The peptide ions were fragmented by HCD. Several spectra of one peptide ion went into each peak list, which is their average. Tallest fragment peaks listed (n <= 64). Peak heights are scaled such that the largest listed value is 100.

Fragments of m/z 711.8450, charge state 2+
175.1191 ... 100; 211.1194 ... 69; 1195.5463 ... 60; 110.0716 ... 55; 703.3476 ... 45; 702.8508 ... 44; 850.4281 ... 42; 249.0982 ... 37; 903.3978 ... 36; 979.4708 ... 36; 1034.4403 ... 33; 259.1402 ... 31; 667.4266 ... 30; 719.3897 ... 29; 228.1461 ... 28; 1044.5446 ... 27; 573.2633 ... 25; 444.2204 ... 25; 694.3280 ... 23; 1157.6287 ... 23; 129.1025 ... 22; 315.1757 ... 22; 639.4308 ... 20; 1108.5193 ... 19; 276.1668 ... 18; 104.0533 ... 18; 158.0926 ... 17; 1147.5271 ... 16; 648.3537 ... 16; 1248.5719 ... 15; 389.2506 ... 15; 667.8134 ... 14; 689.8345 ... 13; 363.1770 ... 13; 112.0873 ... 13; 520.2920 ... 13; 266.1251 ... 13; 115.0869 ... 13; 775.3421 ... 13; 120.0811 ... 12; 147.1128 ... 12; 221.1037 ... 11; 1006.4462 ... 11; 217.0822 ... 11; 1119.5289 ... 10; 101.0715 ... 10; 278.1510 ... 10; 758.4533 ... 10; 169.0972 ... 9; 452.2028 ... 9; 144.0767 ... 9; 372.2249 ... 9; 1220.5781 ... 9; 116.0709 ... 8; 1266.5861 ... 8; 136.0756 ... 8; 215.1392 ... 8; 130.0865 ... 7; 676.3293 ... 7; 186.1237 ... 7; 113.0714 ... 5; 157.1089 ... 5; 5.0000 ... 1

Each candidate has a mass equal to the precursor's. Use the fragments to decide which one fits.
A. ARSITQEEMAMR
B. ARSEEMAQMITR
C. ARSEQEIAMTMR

Choose B, ARSEEMAQMITR.

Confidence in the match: confident
Labelled peaks: 101.0715 (imm Q), 104.0533 (imm M), 112.0873 (imm R-NH3), 157.1089 (y1-H2O), 158.0926 (y1-NH3), 175.1191 (y1), 211.1194 (b2-NH3), 215.1392 (internal IT), 217.0822 (internal SE), 228.1461 (b2), 259.1402 (y2-NH3), 276.1668 (y2), 315.1757 (b3), 372.2249 (y3-NH3), 389.2506 (y3), 444.2204 (b4), 452.2028 (b8(2+)), 520.2920 (y4), 573.2633 (b5), 648.3537 (y5), 667.8134 (y11-NH3(2+)), 676.3293 (y11(2+)), 719.3897 (y6), 775.3421 (b7), 850.4281 (y7), 903.3978 (b8), 979.4708 (y8), 1006.4462 (a9), 1034.4403 (b9), 1108.5193 (y9), 1119.5289 (a10), 1147.5271 (b10), 1195.5463 (y10), 1220.5781 (a11), 1248.5719 (b11)